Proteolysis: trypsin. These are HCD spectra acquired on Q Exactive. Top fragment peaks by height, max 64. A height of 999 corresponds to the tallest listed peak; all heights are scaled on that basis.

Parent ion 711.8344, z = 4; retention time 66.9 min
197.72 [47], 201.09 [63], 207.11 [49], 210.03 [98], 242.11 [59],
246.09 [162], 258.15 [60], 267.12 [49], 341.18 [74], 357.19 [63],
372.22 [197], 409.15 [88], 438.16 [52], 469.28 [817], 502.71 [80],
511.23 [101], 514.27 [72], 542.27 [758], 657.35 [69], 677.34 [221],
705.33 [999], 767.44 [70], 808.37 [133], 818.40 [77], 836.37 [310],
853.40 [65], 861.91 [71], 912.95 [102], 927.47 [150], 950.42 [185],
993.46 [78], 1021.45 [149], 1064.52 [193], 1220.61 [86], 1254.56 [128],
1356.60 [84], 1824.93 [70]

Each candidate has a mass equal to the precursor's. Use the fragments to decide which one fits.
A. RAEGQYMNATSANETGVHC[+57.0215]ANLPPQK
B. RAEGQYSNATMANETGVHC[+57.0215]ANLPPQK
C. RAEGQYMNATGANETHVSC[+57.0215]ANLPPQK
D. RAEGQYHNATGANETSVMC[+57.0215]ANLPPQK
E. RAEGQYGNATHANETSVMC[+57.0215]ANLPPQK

A, namely RAEGQYMNATSANETGVHC[+57.0215]ANLPPQK. Ion matches (b and y): 15 for A, 10 for B, 12 for C, 7 for D and 7 for E.

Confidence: 0.99
What each peak is:
* 201.09 = internal AE
* 246.09 = internal MN
* 258.15 = y2-NH3
* 357.19 = b3
* 372.22 = y3
* 409.15 = internal YMN
* 469.28 = y4
* 502.71 = b9-NH3++
* 511.23 = b9++
* 514.27 = a5
* 542.27 = b5
* 677.34 = a6
* 705.33 = b6
* 767.44 = y7
* 808.37 = a7
* 818.40 = y15++
* 836.37 = b7
* 853.40 = y16-NH3++
* 861.91 = y16++
* 927.47 = y8
* 950.42 = b8
* 993.46 = a9
* 1021.45 = b9
* 1064.52 = y9
* 1220.61 = y11